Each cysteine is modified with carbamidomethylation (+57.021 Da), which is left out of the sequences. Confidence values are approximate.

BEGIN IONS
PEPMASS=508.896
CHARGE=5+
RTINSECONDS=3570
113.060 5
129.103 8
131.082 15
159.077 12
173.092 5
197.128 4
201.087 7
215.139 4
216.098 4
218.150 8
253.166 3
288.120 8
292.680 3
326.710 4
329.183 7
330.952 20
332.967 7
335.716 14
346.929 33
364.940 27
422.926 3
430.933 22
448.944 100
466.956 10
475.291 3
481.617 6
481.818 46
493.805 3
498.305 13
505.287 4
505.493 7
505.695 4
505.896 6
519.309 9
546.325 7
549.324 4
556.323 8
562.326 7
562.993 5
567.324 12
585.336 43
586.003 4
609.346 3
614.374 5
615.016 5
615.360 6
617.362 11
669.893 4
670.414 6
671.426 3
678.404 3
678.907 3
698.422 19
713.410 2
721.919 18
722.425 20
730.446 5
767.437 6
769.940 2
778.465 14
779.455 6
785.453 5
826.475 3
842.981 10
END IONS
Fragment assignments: 218.150 [y2]; 475.291 [y4]; 546.325 [y5]; 617.362 [y6]; 730.446 [y7]; 493.805 [y9(2+)]; 614.374 [y11(2+)]; 678.404 [y12(2+)]; 721.919 [y13(2+)]; 481.617 [y13(3+)]; 778.465 [y14(2+)]; 519.309 [y14(3+)]; 842.981 [y15(2+)]; 562.326 [y15(3+)]; 586.003 [y16(3+)]; 615.016 [y17(3+)]; 498.305 [b4]; 585.336 [b5]; 698.422 [b6]; 785.453 [b7]; 129.103 [y1-H2O]; 329.183 [y3-H2O]; 549.324 [y10-NH3(2+)]; 669.893 [y12-NH3(2+)]; 769.940 [y14-NH3(2+)]; 253.166 [b2-NH3]; 567.324 [b5-H2O]; 767.437 [b7-H2O]; 505.287 [prec-H2O(5+)]; 505.493 [prec-NH3(5+)]; 288.120 [int SAQ[+0.9840]]; 505.695 [prec-NH3(5+) isotope]; 505.896 [prec-NH3(5+) 2nd isotope]; 678.907 [y12(2+) isotope]; 722.425 [y13(2+) isotope]
Candidate: IRIDSLSAQ[+0.9840]LSQLQKQLAAKEAK [uncertain]; IRIDSLSAQLSQLQKQLAAKEAK isolated at M+1 [uncertain]
A deamidated peptide is hard to tell from a heavier isotope of the unmodified one.
Protein match: Prelamin-A/C (LMNA, P02545); Residues: 297-319

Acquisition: The sample was taken from Homo sapiens. The peptides come from proteins digested with trypsin. Frag. method: HCD.